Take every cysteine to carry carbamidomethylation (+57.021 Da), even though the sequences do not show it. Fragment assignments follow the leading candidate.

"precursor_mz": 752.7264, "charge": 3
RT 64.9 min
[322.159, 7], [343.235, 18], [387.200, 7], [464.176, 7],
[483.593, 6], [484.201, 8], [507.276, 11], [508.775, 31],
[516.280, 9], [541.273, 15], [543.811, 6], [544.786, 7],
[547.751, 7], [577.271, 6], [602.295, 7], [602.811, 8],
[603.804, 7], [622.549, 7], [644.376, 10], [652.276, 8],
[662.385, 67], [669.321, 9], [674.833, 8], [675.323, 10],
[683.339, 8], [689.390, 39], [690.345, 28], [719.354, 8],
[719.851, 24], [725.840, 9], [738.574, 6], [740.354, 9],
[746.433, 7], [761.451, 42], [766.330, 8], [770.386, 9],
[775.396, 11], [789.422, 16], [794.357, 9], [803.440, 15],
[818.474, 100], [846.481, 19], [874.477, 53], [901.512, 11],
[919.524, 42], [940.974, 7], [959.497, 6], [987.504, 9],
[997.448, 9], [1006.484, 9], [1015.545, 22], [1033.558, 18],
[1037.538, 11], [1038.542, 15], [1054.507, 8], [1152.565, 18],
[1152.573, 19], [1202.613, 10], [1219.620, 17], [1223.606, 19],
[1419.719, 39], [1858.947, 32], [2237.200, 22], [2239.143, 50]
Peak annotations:
343.235: y3
464.176: YDAN internal
508.775: y10-NH3²⁺
644.376: y6-H2O
662.385: y6
669.321: b13²⁺
683.339: y13-NH3²⁺
689.390: b6
719.851: b14²⁺
761.451: y7
775.396: y16-H2O²⁺
803.440: b8
818.474: y8
846.481: a9
874.477: b9
901.512: y9-H2O
919.524: y9
1006.484: y20-NH3²⁺
1015.545: y10-H2O
1033.558: y10
1037.538: b10
1152.565: b11
1202.613: y12-NH3
1219.620: y12
1223.606: b12
Rank 1: KVFSNIGGAYDANTGVFTAPVK
How sure: almost certain
PTMs: none | Molecular formula: C103H158N26O31 | Error: -0.6 ppm | Explained intensity: 57% | Backbone bonds with an ion: 11 of 21 | Protein: Complement component 1, q subcomponent-like 4 like isoform X1 (c1ql4l, A0A9Q9Z878) | Location: 108-129 | Observed mass: 2255.157 Da | Residues the ladder does not order: K1-I6, F17-A19, P20-K22

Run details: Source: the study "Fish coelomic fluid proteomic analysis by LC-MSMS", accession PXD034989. Protease for the digest: trypsin. Source instrument: timsTOF Pro.